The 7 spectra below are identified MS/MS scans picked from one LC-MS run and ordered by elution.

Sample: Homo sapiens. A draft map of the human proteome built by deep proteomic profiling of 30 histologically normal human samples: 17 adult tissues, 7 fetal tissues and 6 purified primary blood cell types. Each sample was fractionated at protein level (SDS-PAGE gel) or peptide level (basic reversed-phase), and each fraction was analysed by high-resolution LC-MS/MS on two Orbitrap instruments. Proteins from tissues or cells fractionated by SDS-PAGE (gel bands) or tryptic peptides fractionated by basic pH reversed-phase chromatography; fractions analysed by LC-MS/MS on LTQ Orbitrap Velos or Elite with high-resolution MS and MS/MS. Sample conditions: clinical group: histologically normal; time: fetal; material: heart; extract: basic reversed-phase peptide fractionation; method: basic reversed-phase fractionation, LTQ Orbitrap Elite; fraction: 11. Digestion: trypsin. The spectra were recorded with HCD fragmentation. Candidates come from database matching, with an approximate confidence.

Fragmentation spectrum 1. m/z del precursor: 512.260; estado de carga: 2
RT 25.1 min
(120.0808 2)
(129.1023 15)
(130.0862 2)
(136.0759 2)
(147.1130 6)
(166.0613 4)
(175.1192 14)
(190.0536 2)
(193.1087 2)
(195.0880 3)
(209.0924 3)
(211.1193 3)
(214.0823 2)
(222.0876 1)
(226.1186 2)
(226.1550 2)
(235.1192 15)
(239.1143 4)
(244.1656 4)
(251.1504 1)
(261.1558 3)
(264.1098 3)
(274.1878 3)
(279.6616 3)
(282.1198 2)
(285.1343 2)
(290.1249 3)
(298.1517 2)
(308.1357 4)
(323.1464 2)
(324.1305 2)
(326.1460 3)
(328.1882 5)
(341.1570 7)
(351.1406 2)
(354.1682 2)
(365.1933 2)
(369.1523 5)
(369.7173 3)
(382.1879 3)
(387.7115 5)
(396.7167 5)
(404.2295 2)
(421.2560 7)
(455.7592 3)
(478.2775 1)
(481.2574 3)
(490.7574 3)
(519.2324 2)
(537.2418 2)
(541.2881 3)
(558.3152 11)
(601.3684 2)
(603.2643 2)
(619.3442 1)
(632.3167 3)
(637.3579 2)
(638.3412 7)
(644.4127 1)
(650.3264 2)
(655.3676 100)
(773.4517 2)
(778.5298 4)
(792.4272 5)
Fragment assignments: 175.1192 (y1); 274.1878 (y2); 421.2560 (y3); 558.3152 (y4); 279.6616 (y4(2+)); 655.3676 (y5); 328.1882 (y5(2+)); 792.4272 (y6); 396.7167 (y6(2+)); 369.1523 (b3); 603.2643 (b5); 404.2295 (y3-17); 541.2881 (y4-17); 638.3412 (y5-17); 214.0823 (b2-18); 351.1406 (b3-18); 341.1570 (a3); 211.1193 (TH-28 internal); 235.1192 (HP internal); 239.1143 (TH internal); 285.1343 (HF internal); 382.1879 (PHF internal); 481.2574 (PHFV internal); 120.0808 (F immonium)
Proposed peptide: (carb)-STHPHFVR
Confidence: high
Alternatives: none
Calculated mass: 1022.5046 Da; Matched intensity: 65%; Measured neutral mass: 1022.505 Da

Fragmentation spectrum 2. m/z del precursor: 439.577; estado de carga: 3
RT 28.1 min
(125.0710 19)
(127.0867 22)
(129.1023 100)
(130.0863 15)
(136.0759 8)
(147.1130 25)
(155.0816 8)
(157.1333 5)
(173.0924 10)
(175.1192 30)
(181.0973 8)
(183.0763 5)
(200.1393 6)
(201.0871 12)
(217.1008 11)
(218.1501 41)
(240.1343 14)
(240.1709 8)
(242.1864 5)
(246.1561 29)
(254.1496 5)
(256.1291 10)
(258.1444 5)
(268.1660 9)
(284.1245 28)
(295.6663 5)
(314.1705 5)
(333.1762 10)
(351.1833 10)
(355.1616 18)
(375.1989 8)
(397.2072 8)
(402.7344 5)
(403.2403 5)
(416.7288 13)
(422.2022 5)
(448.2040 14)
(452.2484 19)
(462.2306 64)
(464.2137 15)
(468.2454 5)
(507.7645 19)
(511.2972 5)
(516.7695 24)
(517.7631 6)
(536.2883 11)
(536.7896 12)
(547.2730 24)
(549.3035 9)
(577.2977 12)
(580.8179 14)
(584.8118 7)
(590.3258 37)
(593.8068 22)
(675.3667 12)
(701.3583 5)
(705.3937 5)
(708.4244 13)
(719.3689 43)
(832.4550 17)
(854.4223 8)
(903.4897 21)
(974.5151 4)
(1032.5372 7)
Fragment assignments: 175.1192 (y1); 246.1561 (y2); 375.1989 (y3); 462.2306 (y4); 590.3258 (y5); 295.6663 (y5(2+)); 719.3689 (y6); 832.4550 (y7); 416.7288 (y7(2+)); 903.4897 (y8); 452.2484 (y8(2+)); 1032.5372 (y9); 516.7695 (y9(2+)); 580.8179 (y10(2+)); 536.2883 (b9(2+)); 701.3583 (y6-18); 351.1833 (y6-18(2+)); 507.7645 (y9-18(2+)); 268.1660 (b2-17); 397.2072 (b3-17); 468.2454 (b4-17); 129.1023 (a1); 173.0924 (EA-28 internal); 183.0763 (EA-18 internal); 201.0871 (EA internal); 240.1343 (KE-18 internal); 258.1444 (KE internal); 314.1705 (EAL internal); 536.7896 (b9(2+) iso1)
Proposed peptide: (carb)-LKEALEKSEAR
Confidence: high
Alternatives: none
Calculated mass: 1315.7096 Da; Matched intensity: 57%; Measured neutral mass: 1315.709 Da

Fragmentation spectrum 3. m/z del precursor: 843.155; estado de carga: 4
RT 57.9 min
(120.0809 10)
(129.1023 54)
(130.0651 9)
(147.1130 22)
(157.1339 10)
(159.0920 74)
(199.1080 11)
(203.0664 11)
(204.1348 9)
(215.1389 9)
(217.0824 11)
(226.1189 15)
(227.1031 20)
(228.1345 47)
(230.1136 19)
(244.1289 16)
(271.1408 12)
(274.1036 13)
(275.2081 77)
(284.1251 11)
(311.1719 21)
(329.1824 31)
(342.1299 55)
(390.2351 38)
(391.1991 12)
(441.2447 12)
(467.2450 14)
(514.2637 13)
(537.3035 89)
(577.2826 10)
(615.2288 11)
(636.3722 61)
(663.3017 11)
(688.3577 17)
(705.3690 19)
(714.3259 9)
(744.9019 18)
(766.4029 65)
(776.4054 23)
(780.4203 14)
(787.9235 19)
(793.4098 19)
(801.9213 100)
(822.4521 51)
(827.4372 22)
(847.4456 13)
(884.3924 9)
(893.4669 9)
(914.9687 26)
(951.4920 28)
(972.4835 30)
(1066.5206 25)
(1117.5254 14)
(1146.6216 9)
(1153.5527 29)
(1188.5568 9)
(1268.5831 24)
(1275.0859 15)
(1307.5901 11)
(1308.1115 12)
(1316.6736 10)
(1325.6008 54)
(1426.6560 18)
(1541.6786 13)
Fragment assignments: 147.1130 (y1); 275.2081 (y2); 390.2351 (y3); 537.3035 (y4); 636.3722 (y5); 822.4521 (y6); 951.4920 (y7); 1066.5206 (y8); 1153.5527 (y9); 577.2826 (y9(2+)); 1268.5831 (y10); 1325.6008 (y11); 663.3017 (y11(2+)); 1426.6560 (y12); 1541.6786 (y13); 884.3924 (y15(2+)); 228.1345 (b2); 329.1824 (b3); 514.2637 (b5); 827.4372 (b8); 766.4029 (b15(2+)); 801.9213 (b16(2+)); 914.9687 (b18(2+)); 972.4835 (b19(2+)); 129.1023 (y1-18); 467.2450 (y7-18(2+)); 311.1719 (b3-18); 793.4098 (b16-17(2+)); 199.1080 (PE-28 internal); 203.0664 (DS internal); 215.1389 (IT internal); 217.0824 (DT internal); 227.1031 (PE internal); 230.1136 (TQ internal); 244.1289 (DK internal); 274.1036 (DTG internal); 284.1251 (APD internal); 342.1299 (PED internal); 391.1991 (FDK internal); 615.2288 (PEDTGD internal); 120.0809 (F immonium); 159.0920 (W immonium)
Proposed peptide: (carb)-AITQGNKAPARPAPDAPEDTGDSDEWVFDKK
Confidence: high
Alternatives: none
Calculated mass: 3368.5909 Da; Matched intensity: 82%; Measured neutral mass: 3368.591 Da

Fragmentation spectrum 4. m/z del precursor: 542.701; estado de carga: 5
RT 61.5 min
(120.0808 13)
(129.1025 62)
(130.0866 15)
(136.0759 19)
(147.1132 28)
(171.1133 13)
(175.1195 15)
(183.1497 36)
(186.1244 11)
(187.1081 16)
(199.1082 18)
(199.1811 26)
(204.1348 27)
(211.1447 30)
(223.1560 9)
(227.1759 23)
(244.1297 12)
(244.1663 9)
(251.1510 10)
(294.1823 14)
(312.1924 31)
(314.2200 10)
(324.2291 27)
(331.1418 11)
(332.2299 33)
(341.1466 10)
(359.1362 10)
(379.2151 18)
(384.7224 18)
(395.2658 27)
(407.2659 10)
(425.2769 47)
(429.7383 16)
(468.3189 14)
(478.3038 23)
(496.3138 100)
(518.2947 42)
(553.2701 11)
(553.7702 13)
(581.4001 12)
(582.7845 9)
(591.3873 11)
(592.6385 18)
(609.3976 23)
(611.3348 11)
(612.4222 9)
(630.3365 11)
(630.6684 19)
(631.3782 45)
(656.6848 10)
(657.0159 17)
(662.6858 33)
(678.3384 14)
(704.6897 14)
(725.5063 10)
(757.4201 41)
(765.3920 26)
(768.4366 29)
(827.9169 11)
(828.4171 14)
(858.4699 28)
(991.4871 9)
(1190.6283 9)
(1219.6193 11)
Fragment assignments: 147.1132 (y1); 204.1348 (y2); 332.2299 (y3); 518.2947 (y5); 631.3782 (y6); 768.4366 (y7); 384.7224 (y7(2+)); 611.3348 (y11(2+)); 592.6385 (y16(3+)); 630.3365 (y17(3+)); 662.6858 (y18(3+)); 199.1082 (b2); 312.1924 (b3); 425.2769 (b4); 496.3138 (b5); 609.3976 (b6); 129.1025 (y1-18); 130.0866 (y1-17); 186.1244 (y2-18); 187.1081 (y2-17); 314.2200 (y3-18); 1190.6283 (y22-17(2+)); 294.1823 (b3-18); 407.2659 (b4-18); 478.3038 (b5-18); 591.3873 (b6-18); 171.1133 (a2); 468.3189 (a5); 581.4001 (a6); 183.1497 (PI-28 internal); 199.1811 (IL-28 internal); 211.1447 (PI internal); 223.1560 (LH-28 internal); 227.1759 (IL internal); 244.1297 (DK internal); 251.1510 (LH internal); 324.2291 (PIL internal); 341.1466 (PEN internal); 395.2658 (PILA internal); 630.6684 (y17(3+) iso1)
Proposed peptide: TPILAINPIDRPGEPENLHIADKGK isolated at M+1
Confidence: fairly high
Alternatives: none
Calculated mass: 2707.4657 Da; Matched intensity: 73%; Measured neutral mass: 2708.469 Da (M+1 peak)

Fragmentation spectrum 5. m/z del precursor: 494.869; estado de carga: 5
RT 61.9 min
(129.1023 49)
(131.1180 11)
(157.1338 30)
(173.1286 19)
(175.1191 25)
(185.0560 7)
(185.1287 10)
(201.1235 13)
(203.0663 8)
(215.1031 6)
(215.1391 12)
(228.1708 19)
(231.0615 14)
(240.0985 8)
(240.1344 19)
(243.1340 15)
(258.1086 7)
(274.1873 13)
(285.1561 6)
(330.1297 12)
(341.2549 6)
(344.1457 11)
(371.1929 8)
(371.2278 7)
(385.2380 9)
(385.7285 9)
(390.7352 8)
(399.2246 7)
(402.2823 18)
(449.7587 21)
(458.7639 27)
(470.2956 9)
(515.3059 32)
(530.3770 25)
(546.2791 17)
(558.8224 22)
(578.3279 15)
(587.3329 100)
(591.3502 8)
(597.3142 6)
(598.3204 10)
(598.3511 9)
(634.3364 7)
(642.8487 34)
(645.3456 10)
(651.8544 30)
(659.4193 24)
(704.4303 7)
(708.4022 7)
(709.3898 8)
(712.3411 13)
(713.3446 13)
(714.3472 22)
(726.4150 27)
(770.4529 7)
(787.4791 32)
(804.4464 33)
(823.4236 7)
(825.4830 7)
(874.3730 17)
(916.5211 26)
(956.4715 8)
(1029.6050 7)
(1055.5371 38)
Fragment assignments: 175.1191 (y1); 274.1873 (y2); 402.2823 (y3); 530.3770 (y4); 659.4193 (y5); 787.4791 (y6); 916.5211 (y7); 458.7639 (y7(2+)); 1029.6050 (y8); 515.3059 (y8(2+)); 558.8224 (y9(2+)); 587.3329 (y10(2+)); 651.8544 (y11(2+)); 708.4022 (y12(2+)); 823.4236 (y14(2+)); 228.1708 (b2); 341.2549 (b3); 470.2956 (b4); 598.3511 (b5); 726.4150 (b6); 825.4830 (b7); 1055.5371 (b9); 770.4529 (y6-17); 385.2380 (y6-18(2+)); 385.7285 (y6-17(2+)); 449.7587 (y7-18(2+)); 578.3279 (y10-18(2+)); 642.8487 (y11-18(2+)); 709.3898 (b6-17); 173.1286 (SL-28 internal); 201.1235 (SL internal); 203.0663 (DD-28 internal); 215.1031 (VD internal); 215.1391 (LE-28 internal); 231.0615 (DD internal); 240.0985 (EQ-18 internal); 243.1340 (LE internal); 258.1086 (EQ internal); 330.1297 (VDD internal); 344.1457 (DDL internal); 371.1929 (LEQ internal); 371.2278 (KLE internal)
Proposed peptide: VKLEQQVDDLEGSLEQEKKVR
Confidence: high
Alternatives: none
Calculated mass: 2469.3075 Da; Matched intensity: 70%; Measured neutral mass: 2469.309 Da

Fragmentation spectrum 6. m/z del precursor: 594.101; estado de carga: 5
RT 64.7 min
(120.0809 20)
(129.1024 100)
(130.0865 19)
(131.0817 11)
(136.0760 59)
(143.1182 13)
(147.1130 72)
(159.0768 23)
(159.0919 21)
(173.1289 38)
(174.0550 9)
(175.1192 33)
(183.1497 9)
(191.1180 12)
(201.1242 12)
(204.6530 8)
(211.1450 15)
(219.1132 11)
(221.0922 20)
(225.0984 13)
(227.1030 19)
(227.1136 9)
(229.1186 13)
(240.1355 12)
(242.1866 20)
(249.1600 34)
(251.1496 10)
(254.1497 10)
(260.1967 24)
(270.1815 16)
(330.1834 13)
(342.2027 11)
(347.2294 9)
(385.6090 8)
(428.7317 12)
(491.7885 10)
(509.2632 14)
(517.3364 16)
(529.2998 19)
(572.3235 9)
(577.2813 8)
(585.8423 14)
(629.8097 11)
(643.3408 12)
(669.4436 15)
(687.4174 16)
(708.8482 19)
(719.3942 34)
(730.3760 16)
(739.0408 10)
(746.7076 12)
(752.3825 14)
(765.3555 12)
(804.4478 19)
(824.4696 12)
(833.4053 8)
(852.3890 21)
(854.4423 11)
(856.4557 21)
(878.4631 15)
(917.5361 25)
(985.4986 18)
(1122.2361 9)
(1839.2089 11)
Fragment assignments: 147.1130 (y1); 260.1967 (y2); 347.2294 (y3); 517.3364 (y5); 719.3942 (y7); 856.4557 (y8); 428.7317 (y8(2+)); 985.4986 (y9); 629.8097 (y11(2+)); 708.8482 (y13(2+)); 159.0768 (b2); 529.2998 (b5); 643.3408 (b6); 730.3760 (b7); 129.1024 (y1-18); 130.0865 (y1-17); 242.1866 (y2-18); 201.1242 (y4-17(2+)); 254.1497 (b3-18); 131.0817 (a2)
Proposed peptide: ASLKENSPLLHSIC(cam)SAC(cam)LEHSDVASLK
Confidence: high
Alternatives: none
Calculated mass: 2965.4637 Da; Matched intensity: 41%; Measured neutral mass: 2965.469 Da

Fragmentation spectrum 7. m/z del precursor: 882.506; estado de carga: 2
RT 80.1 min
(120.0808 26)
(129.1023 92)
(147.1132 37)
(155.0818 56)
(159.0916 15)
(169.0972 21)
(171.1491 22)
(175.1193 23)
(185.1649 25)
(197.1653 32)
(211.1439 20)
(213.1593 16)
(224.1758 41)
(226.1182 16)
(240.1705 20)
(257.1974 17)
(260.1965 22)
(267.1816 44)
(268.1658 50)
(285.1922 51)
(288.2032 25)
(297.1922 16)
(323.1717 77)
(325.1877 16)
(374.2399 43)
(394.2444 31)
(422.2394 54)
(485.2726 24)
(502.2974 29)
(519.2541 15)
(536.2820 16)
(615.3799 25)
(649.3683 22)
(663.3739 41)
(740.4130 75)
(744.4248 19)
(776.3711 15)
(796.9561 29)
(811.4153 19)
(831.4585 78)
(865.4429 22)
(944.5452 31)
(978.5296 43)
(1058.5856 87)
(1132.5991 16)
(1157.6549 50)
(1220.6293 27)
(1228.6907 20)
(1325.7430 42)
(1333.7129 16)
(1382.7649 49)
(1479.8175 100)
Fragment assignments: 147.1132 (y1); 260.1965 (y2); 374.2399 (y3); 502.2974 (y4); 615.3799 (y5); 744.4248 (y6); 831.4585 (y7); 944.5452 (y8); 1058.5856 (y9); 1157.6549 (y10); 1228.6907 (y11); 1325.7430 (y12); 663.3739 (y12(2+)); 1382.7649 (y13); 1479.8175 (y14); 740.4130 (y14(2+)); 796.9561 (y15(2+)); 285.1922 (b2); 129.1023 (y1-18); 485.2726 (y4-17); 267.1816 (b2-18); 268.1658 (b2-17); 422.2394 (b4-17); 1132.5991 (b11-17); 257.1974 (a2); 155.0818 (PG internal); 169.0972 (PA internal); 211.1439 (LP internal); 226.1182 (GPA internal); 323.1717 (PGPA internal); 325.1877 (GPAV internal); 536.2820 (PGPAVN internal)
Proposed peptide: (carb)-KLPGPAVNLSEIQNIK
Confidence: high
Alternatives: none
Calculated mass: 1762.9941 Da; Matched intensity: 74%; Measured neutral mass: 1762.997 Da